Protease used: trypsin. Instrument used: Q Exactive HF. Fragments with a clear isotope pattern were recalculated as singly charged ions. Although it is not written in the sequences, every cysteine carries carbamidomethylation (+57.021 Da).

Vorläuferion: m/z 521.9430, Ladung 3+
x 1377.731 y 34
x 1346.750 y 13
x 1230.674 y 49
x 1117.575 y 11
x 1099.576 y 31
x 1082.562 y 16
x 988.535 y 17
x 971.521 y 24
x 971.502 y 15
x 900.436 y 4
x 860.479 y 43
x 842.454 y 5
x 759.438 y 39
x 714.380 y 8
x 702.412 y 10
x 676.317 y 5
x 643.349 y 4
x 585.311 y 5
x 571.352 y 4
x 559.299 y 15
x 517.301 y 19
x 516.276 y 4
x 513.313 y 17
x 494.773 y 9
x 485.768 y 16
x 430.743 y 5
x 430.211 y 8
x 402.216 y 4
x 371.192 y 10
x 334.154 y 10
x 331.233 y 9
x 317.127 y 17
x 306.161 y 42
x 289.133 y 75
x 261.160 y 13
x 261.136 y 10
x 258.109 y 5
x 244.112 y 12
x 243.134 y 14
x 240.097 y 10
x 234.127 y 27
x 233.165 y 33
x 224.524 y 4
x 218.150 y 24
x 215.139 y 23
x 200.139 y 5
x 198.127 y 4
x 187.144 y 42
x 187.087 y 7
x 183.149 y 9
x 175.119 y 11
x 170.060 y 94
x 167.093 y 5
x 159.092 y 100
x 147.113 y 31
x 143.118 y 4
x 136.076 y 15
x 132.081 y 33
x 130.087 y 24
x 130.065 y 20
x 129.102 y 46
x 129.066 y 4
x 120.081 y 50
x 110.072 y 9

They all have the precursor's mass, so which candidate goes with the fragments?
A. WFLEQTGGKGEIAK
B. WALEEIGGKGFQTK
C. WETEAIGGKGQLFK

The answer is A.

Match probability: 0.99
Peak annotations:
120.081: Imm-F
129.102: y1-18
130.087: y1-17
147.113: y1
159.092: Imm-W
200.139: y2-18
215.139: int LE-28
218.150: y2
233.165: int FL-28
240.097: int EQ-18
243.134: int LE
258.109: int EQ
261.160: int FL
306.161: a2
331.233: y3
334.154: b2
371.192: int LEQ
430.743: y9(2+)
485.768: y10-18(2+)
494.773: y10(2+)
516.276: precursor-17(3+)
517.301: y5
559.299: y11(2+)
702.412: y7
759.438: y8
860.479: y9
971.521: y10-17
988.535: y10
1099.576: y11-18
1117.575: y11
1230.674: y12
1377.731: y13